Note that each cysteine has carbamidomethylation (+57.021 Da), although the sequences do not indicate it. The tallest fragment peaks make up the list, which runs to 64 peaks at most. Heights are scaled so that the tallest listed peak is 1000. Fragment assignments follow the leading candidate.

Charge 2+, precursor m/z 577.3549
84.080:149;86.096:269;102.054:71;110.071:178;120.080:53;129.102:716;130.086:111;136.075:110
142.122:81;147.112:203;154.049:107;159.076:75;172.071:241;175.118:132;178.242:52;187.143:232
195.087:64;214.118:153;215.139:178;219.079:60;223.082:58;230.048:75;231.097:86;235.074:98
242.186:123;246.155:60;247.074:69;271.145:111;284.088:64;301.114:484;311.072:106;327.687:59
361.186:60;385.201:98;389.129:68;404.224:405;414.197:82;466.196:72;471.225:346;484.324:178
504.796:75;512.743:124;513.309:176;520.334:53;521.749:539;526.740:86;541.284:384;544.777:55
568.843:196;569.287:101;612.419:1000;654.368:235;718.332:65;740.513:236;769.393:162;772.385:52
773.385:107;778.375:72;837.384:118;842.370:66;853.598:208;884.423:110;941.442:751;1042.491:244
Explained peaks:
  147.112 y1+ +K
  612.419 y5+
  740.513 y6+ +K
  853.598 y7+ +L
  520.334 y9++ +GE
  172.071 b2+ +NG
  301.114 b3+ +E
  414.197 b4+ +L
  129.102 y1-H2O+
  130.086 y1-NH3+
  284.088 b3-NH3+
  568.843 prec-NH3++
  84.080 K-NH3 immonium
  86.096 L/I immonium
  102.054 E immonium
Proposed sequence: NGELKPVIRK
Posterior probability: 99%
Elemental formula: C51H92N16O14; Error: -2.3 ppm; Backbone bonds with an ion: 6 of 9; Source protein: Pyrophosphate--fructose 6-phosphate 1-phosphotransferase (pfp, A0A2M8TLD3); Protein positions: 484-493; Species: Prevotella intermedia; Measured neutral mass: 1152.695 Da

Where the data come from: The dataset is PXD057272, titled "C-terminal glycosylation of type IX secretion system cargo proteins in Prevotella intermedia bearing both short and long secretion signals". Species of origin: Prevotella intermedia ATCC 25611 = DSM 20706. Recorded for this sample: strain: ATCC 25611; medium: brain-heart infusion and tryptic soy broth with hemin, vitamin K and cysteine; time: 24 h growth. Protease for the digest: trypsin. The instrument in this experiment was Orbitrap Fusion Lumos.